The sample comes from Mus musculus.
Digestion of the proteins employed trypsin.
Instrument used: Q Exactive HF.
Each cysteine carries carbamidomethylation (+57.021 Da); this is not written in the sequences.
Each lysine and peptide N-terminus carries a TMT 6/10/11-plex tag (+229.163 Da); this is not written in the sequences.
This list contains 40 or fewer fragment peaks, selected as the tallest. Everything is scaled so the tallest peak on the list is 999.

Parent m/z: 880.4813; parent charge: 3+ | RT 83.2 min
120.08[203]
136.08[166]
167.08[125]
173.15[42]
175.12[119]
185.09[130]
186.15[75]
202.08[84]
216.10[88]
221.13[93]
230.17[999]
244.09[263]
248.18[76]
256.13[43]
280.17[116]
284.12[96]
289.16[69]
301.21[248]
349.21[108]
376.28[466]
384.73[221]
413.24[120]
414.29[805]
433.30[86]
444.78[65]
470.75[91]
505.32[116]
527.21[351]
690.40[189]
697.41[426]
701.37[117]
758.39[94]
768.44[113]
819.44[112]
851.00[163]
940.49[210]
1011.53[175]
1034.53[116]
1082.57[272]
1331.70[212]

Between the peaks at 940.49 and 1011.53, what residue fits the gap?
Spacing 71.04 -> alanine (A), residue mass 71.04.

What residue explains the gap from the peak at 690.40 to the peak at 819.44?
Measured gap 129.04 versus residue mass 129.04: a match to glutamate (E).

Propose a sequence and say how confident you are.
AIPGEAGDAAILPSLSQEGQEK (prob. 99%)

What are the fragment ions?
cleaved tag 230.17
b2 414.29
y1 376.28
b5 697.41
int PGEAGD 527.21
b10 1082.57
int AGD 244.09
b1 301.21
y10 1331.70
b8 940.49
y4 690.40
b9 1011.53
int PS 185.09
int PS-H2O 167.08
y2 505.32
y7 1034.53
b6 768.44
y5 819.44
int PGE 284.12
int SQ 216.10

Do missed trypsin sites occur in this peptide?
There are none.

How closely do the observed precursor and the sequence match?
Referenced to the computed m/z of 880.4813, the error is 0.0 ppm.

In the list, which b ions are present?
b1, b2, b5, b6, b8, b9 and b10.